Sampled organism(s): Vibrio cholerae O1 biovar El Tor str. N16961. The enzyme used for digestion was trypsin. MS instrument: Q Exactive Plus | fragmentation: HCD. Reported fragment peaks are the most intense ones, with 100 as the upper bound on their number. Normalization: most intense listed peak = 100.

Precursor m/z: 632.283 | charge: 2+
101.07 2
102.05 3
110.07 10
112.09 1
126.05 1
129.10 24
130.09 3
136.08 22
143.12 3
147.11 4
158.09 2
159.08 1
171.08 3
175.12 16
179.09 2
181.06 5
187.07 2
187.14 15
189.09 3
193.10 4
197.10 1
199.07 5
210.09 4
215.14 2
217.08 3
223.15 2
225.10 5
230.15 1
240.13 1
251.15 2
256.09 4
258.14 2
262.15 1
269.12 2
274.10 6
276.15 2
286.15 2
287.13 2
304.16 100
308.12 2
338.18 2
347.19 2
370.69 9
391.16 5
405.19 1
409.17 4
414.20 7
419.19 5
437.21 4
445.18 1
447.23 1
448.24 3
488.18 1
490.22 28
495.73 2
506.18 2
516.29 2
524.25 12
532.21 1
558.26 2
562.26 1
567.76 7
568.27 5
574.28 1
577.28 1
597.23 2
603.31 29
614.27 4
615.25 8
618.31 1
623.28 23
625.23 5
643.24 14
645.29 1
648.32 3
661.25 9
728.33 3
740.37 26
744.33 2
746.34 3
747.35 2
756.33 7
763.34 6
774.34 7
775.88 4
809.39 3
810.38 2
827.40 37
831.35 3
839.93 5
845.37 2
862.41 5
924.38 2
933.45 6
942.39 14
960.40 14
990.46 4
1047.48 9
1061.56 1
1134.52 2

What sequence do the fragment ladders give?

In neutral form, the 2+ precursor at m/z 632.283 has a mass of 1262.551 Da.

From a start of water plus a proton (19.018), the y ions read from the C-terminal end:
y1 175.12: +156.10 = R
y2 304.16: +129.04 = E
y3 419.19: +115.03 = D
y4 490.22: +71.03 = A
y5 603.31: +113.09 = L/I
y6 740.37: +137.06 = H
y7 827.40: +87.03 = S
y8 990.46: +163.06 = Y
y9 1047.48: +57.02 = G
y10 1134.52: +87.04 = S
The last y ion falls 129.04 short of MH+, which corresponds to E

Reading the b ions from the N-terminus, with a proton (1.007) as the start:
b2 217.08: +216.07 = maybe D + T, or E + S; order not shown
b3 274.10: +57.02 = G
b? 661.25: +387.15 = an unresolved gap
b? 774.34: +113.09 = L/I
b? 845.37: +71.03 = A
b? 960.40: +115.03 = D
Delta mass, final b ion to full peptide (MH+ minus water): 285.15 = maybe E + R, or V + W; order not shown

Record: peptide ESGYSHIADER, matched; mass 1262.553 Da, calculated. The mass differences alone cannot distinguish L from I.

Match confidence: firm
Marked peaks: 102.05 -> a1+, 110.07 -> imm. H, 112.09 -> imm. R-NH3, 136.08 -> imm. Y, 158.09 -> y1-NH3+, 159.08 -> int(AD-CO), 175.12 -> y1+, 187.07 -> int(AD), 189.09 -> a2+, 197.10 -> int(SH-CO), 199.07 -> b2-H2O+, 217.08 -> b2+, 223.15 -> int(HI-CO), 225.10 -> int(SH), 251.15 -> int(HI), 256.09 -> b3-H2O+, 274.10 -> b3+, 286.15 -> y2-H2O+, 287.13 -> y2-NH3+, 304.16 -> y2+, 308.12 -> int(SGY), 338.18 -> int(SHI), 370.69 -> y6++, 405.19 -> y7-H2O++, 414.20 -> y7++, 419.19 -> y3+, 437.21 -> int(HIAD), 445.18 -> int(GYSH), 490.22 -> y4+, 495.73 -> y8++, 524.25 -> y9++, 567.76 -> y10++, 603.31 -> y5+, 623.28 -> precursor-H2O++, 643.24 -> b6-H2O+, 661.25 -> b6+, 740.37 -> y6+, 756.33 -> b7-H2O+, 774.34 -> b7+, 809.39 -> y7-H2O+, 810.38 -> y7-NH3+, 827.40 -> y7+, 845.37 -> b8+, 942.39 -> b9-H2O+, 960.40 -> b9+, 990.46 -> y8+, 1047.48 -> y9+, 1134.52 -> y10+